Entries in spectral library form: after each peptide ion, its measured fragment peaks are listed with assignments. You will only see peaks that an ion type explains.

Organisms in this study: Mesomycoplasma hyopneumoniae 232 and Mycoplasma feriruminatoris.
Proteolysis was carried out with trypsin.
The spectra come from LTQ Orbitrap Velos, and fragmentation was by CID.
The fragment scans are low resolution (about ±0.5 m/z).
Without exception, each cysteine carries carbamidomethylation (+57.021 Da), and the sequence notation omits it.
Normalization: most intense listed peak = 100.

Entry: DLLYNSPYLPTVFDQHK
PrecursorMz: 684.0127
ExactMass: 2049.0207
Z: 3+
mzs: [201.15,229.05,342.20,505.21,543.03,608.08,619.33,716.40,764.68,773.62,846.28,855.14,911.73,971.66,972.66]
intensities: [4.5,5.0,6.0,4.0,2.6,16.9,4.0,18.6,18.1,69.3,16.9,100.0,40.9,16.2,5.8]
label: ["a2","b2","b3","b4","y9(2+)","y15(3+)","b5","y12(2+)","y13-H2O(2+)","y13(2+) or y6","y14-H2O(2+) or y14-NH3(2+)","y14(2+)","y15(2+)","y8","y8 iso1"]
Match probability: 99%

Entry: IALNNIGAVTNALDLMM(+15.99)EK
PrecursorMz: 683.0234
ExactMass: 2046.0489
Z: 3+
mzs: [423.24,475.58,484.54,526.36,554.30,555.30,577.04,622.45,633.49,639.51,691.08,747.76,767.56,782.43,783.36,813.19,866.63,867.60,886.85,895.58,896.65,932.36,966.61,1080.67,1152.79]
intensities: [26.7,7.3,13.2,13.6,36.8,10.3,100.0,12.5,9.8,22.6,12.4,21.8,17.4,83.6,12.3,25.1,28.1,7.8,11.8,41.9,14.0,7.2,14.9,12.5,16.3]
label: ["y3","b10-H2O(2+)","b10(2+)","b5","y4","y4 iso1","b12(2+)","b6-NH3","b13(2+)","b6","b14(2+)","b15(2+)","b8","y6","y6 iso1","b16(2+)","b9","b9 iso1","b17(2+)","y7","y7 iso1","y17(2+)","y8","y9","b12"]
Match probability: 95%